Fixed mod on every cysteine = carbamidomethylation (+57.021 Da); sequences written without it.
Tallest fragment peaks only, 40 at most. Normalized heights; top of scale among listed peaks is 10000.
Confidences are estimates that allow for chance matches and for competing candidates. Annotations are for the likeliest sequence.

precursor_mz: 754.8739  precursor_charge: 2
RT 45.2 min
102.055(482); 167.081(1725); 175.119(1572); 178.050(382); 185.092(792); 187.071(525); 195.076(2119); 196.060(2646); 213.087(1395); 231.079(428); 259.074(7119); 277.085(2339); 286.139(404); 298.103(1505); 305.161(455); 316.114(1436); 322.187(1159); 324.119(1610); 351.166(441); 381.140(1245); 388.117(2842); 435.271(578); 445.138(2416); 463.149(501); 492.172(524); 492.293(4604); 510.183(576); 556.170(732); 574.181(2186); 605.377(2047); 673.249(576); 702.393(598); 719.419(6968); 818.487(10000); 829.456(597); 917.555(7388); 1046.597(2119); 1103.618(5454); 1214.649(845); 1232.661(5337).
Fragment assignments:
- y1, 175.119
- y2, 322.187
- y3, 435.271
- y4, 492.293
- y5, 605.377
- y6, 719.419
- y7, 818.487
- y8, 917.555
- y9, 1046.597
- y10, 1103.618
- y11, 1232.661
- b2, 277.085
- b4, 463.149
- y2-NH3, 305.161
- y6-NH3, 702.393
- y11-H2O, 1214.649
- b2-CH4SO, 213.087
- b2-H2O, 259.074
- b3-H2O, 388.117
- b4-H2O, 445.138
- b5-H2O, 574.181
- b6-H2O, 673.249
- a1, 102.055
- internal-EG, 187.071
- internal-GEV, 286.139
- internal-EGE-H2O, 298.103
- internal-EGE, 316.114
Suggested sequence: EM[+15.9949]EGEVVNIGLFR
ID confidence: almost certain
Mods: oxidation on M2
Chemical formula: C65H105N17O22S
Theoretical neutral mass: 1507.7341 Da
Precursor mass error: -0.6 ppm
Cleavages seen: 11 of 12
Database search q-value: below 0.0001
Neutral mass: 1507.733 Da
Order not shown by the fragments: E1-M2

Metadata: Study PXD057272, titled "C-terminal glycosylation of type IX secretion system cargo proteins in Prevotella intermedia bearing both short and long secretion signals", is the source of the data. In terms of species, the sample is from Prevotella intermedia ATCC 25611 = DSM 20706. Experimental condition: strain: ATCC 25611; medium: brain-heart infusion and tryptic soy broth with hemin, vitamin K and cysteine; time: 24 h growth. Protease used: trypsin. Spectrometer: Orbitrap Fusion Lumos.